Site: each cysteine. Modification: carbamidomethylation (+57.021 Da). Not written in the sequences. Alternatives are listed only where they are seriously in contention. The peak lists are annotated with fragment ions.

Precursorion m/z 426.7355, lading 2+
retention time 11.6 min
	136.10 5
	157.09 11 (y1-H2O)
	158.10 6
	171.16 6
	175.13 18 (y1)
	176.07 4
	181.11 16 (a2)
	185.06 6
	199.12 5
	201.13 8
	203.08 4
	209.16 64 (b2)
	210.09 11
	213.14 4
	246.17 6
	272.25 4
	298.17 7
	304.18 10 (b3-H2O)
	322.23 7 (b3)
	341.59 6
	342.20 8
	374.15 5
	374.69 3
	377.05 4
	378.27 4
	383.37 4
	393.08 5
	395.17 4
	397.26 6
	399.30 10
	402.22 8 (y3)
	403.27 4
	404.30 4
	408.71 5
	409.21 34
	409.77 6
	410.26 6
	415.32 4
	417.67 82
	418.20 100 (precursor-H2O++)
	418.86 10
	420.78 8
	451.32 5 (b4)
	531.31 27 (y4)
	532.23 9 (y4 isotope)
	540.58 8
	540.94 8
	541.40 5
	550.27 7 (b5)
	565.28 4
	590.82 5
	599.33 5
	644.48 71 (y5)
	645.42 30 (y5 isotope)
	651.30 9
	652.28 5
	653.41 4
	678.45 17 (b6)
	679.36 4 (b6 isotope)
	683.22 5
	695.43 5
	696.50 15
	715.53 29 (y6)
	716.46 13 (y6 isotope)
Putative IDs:
* HALEVQR (prob. 98%)
Monoisotopic mass: 851.4613 Da; Mass error: -5.7 ppm; Cleavages seen: 6 of 6; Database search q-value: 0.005; Measured neutral mass: 851.456 Da

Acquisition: The sample material stems from Prymnesium parvum. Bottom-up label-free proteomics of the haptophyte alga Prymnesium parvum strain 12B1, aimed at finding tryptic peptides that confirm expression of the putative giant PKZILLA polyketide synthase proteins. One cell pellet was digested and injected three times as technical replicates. Sample conditions: strain: 12B1; material: lyophilized cell pellet; extract: tryptic peptides (urea/SDS lysate). Enzymatic digestion was performed using trypsin. These are CID spectra acquired on Orbitrap Fusion. Fragment masses are of low resolution, good to about 0.5 m/z.